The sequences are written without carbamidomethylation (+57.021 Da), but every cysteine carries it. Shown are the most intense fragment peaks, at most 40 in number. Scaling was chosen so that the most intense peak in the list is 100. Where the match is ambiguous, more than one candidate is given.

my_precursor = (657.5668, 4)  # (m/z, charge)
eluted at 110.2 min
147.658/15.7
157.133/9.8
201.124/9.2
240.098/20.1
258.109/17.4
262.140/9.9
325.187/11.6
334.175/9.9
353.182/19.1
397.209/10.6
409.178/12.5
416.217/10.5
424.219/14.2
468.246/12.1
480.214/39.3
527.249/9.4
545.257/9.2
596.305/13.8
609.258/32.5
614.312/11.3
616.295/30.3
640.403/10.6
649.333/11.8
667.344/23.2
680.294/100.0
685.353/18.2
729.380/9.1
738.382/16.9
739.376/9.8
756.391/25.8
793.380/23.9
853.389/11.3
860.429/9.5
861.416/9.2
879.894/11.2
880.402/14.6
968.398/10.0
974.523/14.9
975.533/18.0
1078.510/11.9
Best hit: EQIAATAAISAGDQSIGDLIAEAM[Oxidation]DK + a sodium ion in place of a proton (+21.982 Da) (site open)
Assignment confidence: strong, 90%
Runners-up: none
From protein: Chaperonin GroEL 2 (groEL2, P9WPE7)
Residues: 141-166
Species: Mycobacterium tuberculosis
Precursor neutral mass: 2626.238 Da
Labelled peaks:
IS internal: 201.124
b2-18: 240.098
b2: 258.109
y2: 262.140
b3-18: 353.182
y3: 409.178
y4-64: 416.217
b4-18: 424.219
y4: 480.214
y5-64: 545.257
y11^2: 596.305
y5: 609.258
b6: 614.312
y6-64: 616.295
b7-18: 667.344
y6: 680.294
b7: 685.353
y7-64: 729.380
b8-18: 738.382
b8: 756.391
y7: 793.380
y17^2: 879.894
y17^2 iso1: 880.402
y10: 1078.510

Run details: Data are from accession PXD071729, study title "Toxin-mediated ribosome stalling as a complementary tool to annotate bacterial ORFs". The biological material was derived from Mycobacterium tuberculosis H37Rv. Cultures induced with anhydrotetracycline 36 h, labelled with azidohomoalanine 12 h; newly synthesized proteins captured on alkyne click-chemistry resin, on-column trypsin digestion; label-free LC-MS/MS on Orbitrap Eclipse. Digest: trypsin. The data come from Orbitrap Eclipse.